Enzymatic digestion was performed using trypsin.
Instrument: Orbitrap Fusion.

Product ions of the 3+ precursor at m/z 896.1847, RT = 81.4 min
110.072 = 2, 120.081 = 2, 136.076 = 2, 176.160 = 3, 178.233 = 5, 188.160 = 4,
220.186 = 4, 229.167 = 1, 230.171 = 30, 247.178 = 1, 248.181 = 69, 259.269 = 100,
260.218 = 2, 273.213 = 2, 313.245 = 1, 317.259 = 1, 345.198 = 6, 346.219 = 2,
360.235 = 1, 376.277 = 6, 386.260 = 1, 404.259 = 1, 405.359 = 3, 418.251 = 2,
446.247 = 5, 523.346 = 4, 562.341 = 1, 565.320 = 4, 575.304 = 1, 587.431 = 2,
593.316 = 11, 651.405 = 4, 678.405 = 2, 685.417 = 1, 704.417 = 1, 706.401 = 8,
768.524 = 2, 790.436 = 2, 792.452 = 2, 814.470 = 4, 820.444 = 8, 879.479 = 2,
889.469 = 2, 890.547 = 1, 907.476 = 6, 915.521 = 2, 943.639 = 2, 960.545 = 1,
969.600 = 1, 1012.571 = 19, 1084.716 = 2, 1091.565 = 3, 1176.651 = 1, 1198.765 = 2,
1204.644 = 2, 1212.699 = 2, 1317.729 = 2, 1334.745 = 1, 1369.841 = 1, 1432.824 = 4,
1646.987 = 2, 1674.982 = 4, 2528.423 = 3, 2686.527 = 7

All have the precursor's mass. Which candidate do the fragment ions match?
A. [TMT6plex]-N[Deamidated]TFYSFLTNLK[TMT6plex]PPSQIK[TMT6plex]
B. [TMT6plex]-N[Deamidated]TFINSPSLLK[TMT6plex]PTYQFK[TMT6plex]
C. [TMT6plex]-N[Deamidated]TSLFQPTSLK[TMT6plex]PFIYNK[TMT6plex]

Option B.

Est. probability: 0.99
Assignments:
376.277: y1
523.346: y2
651.405: y3
814.470: y4
915.521: y5
1012.571: y6
1369.841: y7
685.417: y7++
890.547: y11++
345.198: b1
446.247: b2
593.316: b3
706.401: b4
820.444: b5
907.476: b6
1091.565: b8
1204.644: b9
1317.729: b10
1674.982: b11
575.304: b3-H2O
889.469: b6-H2O
418.251: a2
565.320: a3
678.405: a4
792.452: a5
879.479: a6
1176.651: a9
1646.987: a11
768.524: internal PSLLK[TMT6plex]
120.081: Imm-F
136.076: Imm-Y
230.171: cleaved tag